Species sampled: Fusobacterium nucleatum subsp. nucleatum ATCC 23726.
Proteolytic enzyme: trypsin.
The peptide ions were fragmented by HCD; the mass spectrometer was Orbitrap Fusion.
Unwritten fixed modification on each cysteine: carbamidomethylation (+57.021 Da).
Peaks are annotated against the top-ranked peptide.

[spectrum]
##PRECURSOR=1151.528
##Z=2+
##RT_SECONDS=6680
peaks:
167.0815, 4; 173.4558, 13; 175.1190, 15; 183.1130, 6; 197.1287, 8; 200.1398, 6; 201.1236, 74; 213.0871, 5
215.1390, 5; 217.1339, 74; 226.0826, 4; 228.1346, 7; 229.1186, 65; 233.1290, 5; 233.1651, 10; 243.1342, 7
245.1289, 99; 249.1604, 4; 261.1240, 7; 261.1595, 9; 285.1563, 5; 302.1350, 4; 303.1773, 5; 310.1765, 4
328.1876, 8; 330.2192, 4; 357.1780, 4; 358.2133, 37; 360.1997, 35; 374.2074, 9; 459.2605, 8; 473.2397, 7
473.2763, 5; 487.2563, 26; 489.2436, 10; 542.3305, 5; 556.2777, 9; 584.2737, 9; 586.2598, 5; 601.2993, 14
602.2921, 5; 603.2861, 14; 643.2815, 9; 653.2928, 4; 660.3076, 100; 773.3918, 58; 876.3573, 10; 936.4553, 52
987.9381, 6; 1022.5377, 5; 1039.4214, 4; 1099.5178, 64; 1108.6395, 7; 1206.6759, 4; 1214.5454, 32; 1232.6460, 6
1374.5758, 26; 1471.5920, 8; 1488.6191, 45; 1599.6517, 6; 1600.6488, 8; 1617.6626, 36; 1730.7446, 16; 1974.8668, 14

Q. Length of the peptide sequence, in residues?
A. Number of residues: 20.

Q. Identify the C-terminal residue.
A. Arginine (R).

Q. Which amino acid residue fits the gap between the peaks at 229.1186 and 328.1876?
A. A difference of 99.0690 is observed; it matches valine (V), residue mass 99.0684.

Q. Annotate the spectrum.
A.
| m/z | ion |
|---|---|
| 175.12 | y1+ |
| 303.18 | y3+ |
| 360.20 | y4+ |
| 489.24 | y5+ |
| 603.29 | y6+ |
| 660.31 | y7+ |
| 773.39 | y8+ |
| 936.46 | y9+ |
| 1099.52 | y10+ |
| 1214.55 | y11+ |
| 1374.58 | y12+ |
| 1488.62 | y13+ |
| 1617.66 | y14+ |
| 1730.74 | y15+ |
| 1974.87 | y17+ |
| 987.94 | y17++ |
| 229.12 | b2+ |
| 328.19 | b3+ |
| 586.26 | y6-NH3+ |
| 643.28 | y7-NH3+ |
| 1471.59 | y13-NH3+ |
| 1599.65 | y14-H2O+ |
| 1600.65 | y14-NH3+ |
| 310.18 | b3-H2O+ |
| 201.12 | a2+ |
| 197.13 | int(VP) |
| 215.14 | int(LE-CO) |
| 217.13 | int(PF-CO) |
| 233.17 | int(FL-CO) |
| 243.13 | int(LE) |
| 245.13 | int(PF) |
| 261.16 | int(FL) |
| 285.16 | int(IGN) |
| 357.18 | int(LEN) |
| 358.21 | int(PFL) |
| 487.26 | int(PFLE) |
| 601.30 | int(PFLEN) |

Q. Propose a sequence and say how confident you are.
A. DLVPFLENCDYYIGNEGGAR
Confidence in the match: near certain, 99%
Could also be: none close

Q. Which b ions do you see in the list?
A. b2 and b3.

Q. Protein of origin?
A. Heptosyltransferase (HMPREF0397_0069, D5RA34), residues 258 to 277.

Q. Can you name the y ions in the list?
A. y1, y3, y4, y5, y6, y7, y8, y9, y10, y11, y12, y13, y14, y15 and y17.